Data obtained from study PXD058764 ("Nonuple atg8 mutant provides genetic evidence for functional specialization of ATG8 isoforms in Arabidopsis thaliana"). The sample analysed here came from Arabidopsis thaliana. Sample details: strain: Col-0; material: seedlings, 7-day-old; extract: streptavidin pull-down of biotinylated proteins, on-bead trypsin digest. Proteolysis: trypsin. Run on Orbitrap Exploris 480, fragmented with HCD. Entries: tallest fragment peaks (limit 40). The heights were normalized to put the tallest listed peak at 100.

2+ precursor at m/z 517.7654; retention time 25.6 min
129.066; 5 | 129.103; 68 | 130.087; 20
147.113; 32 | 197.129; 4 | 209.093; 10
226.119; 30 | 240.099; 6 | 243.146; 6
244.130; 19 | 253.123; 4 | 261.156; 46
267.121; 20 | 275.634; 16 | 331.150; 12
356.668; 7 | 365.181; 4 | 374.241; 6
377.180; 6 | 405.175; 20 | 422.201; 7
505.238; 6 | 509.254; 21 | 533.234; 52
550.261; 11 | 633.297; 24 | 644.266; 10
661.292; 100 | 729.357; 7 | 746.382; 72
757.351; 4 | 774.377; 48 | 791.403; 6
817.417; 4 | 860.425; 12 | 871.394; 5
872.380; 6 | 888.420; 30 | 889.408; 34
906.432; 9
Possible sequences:
1. RC[Methylthio]VQQINK	99%
Chemical formula: C41H75N15O12S2 | Monoisotopic mass: 1033.5161 Da | Error: +0.1 ppm
Fragment matches: 129.103 is y1-H2O, 130.087 is y1-NH3, 147.113 is y1, 243.146 is y2-H2O, 244.130 is y2-NH3, 261.156 is y2, 267.121 is b4 2+, 331.150 is b5 2+, 374.241 is y3, 377.180 is a3, 405.175 is b3, 505.238 is a4, 509.254 is precursor-NH3 2+, 533.234 is b4, 633.297 is a5, 644.266 is b5-NH3, 661.292 is b5, 746.382 is a6, 757.351 is b6-NH3, 774.377 is b6, 860.425 is a7, 871.394 is b7-NH3, 888.420 is b7